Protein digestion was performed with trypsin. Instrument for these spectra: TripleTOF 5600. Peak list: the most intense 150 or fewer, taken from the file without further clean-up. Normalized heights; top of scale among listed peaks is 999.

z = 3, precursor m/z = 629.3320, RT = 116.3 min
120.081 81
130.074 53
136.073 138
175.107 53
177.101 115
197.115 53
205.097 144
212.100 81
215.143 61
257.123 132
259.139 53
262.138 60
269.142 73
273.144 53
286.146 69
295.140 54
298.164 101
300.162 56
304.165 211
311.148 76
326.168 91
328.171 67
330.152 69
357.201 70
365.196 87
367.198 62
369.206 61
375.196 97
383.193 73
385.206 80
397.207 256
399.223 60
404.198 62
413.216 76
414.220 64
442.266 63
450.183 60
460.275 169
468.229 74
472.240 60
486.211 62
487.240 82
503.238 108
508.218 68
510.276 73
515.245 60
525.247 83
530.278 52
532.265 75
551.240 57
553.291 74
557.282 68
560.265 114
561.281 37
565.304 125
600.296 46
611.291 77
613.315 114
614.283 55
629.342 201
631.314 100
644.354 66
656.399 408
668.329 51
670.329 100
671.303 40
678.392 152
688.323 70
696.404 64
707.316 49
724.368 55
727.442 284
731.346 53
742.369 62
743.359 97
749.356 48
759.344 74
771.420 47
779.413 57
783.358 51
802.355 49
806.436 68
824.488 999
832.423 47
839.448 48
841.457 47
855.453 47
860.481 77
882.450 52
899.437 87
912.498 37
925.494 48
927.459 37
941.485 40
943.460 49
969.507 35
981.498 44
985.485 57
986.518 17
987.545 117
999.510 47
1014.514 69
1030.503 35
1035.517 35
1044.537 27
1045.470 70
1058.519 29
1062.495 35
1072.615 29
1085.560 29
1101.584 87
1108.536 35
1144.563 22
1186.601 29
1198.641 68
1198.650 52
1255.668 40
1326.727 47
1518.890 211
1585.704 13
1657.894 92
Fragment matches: 460.275 is y_4 | 656.399 is y_6 +PV | 727.442 is y_7 +A | 824.488 is y_8 +P | 987.545 is y_9 +Y | 1101.584 is y_10 +N | 1198.650 is y_11 +P | 1255.668 is y_12 +G | 1326.727 is y_13 +A | 841.457 is y_17++ | 205.097 is b_2 +GF | 304.165 is b_3 +V | 375.196 is b_4 +A | 631.314 is b_7 +GQA | 899.437 is b_10 +GPN | 1062.495 is b_11 +Y | 442.266 is y_4-H2O | 613.315 is b_7-H2O | 614.283 is b_7-NH3 | 670.329 is b_8-H2O | 671.303 is b_8-NH3 | 1045.470 is b_11-NH3 | 177.101 is a_2 | 257.123 is int(AGQ) | 397.207 is int(APVE) | 120.081 is imm F | 136.073 is imm Y
Candidate peptides:
1. GFVAGQAGPNYPAPVEAIK: 0.99
Modified residues: none; Formula: C87H132N22O25; Theoretical neutral mass: 1884.9734 Da; Matched intensity: 41%; Order not shown by the fragments: G1-F2, G5-Q6, P14-V15, E16-K19